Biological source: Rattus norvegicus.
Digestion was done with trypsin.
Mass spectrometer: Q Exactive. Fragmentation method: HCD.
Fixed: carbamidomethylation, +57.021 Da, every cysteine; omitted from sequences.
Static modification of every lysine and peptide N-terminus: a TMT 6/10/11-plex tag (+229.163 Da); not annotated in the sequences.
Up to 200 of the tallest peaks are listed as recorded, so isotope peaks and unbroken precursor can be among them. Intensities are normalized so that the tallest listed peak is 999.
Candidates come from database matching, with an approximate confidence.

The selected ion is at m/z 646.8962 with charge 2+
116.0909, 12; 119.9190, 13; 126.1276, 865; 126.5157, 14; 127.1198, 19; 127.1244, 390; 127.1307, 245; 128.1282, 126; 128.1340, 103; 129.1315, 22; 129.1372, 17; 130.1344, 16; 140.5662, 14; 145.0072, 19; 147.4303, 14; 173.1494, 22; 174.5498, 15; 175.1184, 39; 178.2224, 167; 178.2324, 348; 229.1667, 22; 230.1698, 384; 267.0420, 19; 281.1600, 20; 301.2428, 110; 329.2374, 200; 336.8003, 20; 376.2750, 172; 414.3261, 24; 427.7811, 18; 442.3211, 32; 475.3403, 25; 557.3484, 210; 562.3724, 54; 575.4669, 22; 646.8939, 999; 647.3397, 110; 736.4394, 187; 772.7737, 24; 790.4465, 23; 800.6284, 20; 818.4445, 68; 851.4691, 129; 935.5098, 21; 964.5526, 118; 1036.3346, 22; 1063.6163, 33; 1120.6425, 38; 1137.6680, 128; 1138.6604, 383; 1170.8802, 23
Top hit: VIDSSSVK (99%)
Molecular formula: C51[13C]8H103N11[15N]2O18
Share of listed intensity explained: 74%
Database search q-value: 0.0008
From protein: Wee1-like protein kinase (Wee1, Q63802)
Taxon: Rattus norvegicus
Residues the ladder does not order: none
Peak labels:
| m/z | ion |
|---|---|
| 376.28 | y1 |
| 475.34 | y2 |
| 562.37 | y3 |
| 736.44 | y5 |
| 851.47 | y6 |
| 964.55 | y7 |
| 329.24 | b1 |
| 442.32 | b2 |
| 557.35 | b3 |
| 818.44 | b6 |
| 301.24 | a1 |
| 414.33 | a2 |
| 790.45 | a6 |
| 646.89 | p^2 |
| 230.17 | cleaved tag |
| 126.13 | tag reporter |
| 127.12 | tag reporter |
| 127.12 | tag reporter |
| 127.13 | tag reporter |
| 128.13 | tag reporter |
| 128.13 | tag reporter |
| 129.13 | tag reporter |
| 129.14 | tag reporter |
| 130.13 | tag reporter |